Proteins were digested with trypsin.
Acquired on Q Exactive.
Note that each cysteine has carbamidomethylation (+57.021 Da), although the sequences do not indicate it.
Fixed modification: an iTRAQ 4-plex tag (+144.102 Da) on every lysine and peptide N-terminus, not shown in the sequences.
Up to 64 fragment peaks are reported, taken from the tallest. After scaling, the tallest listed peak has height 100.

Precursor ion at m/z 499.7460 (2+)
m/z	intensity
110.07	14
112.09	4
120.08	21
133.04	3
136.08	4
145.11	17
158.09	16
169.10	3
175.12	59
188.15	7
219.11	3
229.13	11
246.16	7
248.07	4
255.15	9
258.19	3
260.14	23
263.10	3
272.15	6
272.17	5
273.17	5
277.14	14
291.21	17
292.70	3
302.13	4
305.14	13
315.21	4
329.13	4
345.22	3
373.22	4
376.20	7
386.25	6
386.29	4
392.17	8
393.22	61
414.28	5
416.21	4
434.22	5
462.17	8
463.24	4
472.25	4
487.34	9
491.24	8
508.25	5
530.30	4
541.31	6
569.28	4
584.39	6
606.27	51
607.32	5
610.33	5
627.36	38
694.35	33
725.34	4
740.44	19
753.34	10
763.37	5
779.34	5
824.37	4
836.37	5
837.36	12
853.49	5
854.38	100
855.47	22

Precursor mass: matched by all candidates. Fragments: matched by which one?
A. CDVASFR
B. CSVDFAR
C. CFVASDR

The answer is B. The b and y ions that match come to 4 for A, 12 for B and 4 for C.

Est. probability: 99%
Interpreted peaks: 393.22 [y3], 175.12 [y1], 606.27 [b4], 694.35 [y6], 120.08 [imm F], 145.11 [whole tag], 158.09 [y1-NH3], 277.14 [a1], 305.14 [b1], 229.13 [y2-NH3], 753.34 [b5], 392.17 [b2], 491.24 [b3], 376.20 [y3-NH3], 246.16 [y2], 508.25 [y4], 607.32 [y5], 302.13 [internal SVD], 725.34 [a5], 463.24 [a3], 112.09 [imm R-NH3], 824.37 [b6], 263.10 [internal DF], 219.11 [internal FA], 133.04 [imm C(cam)]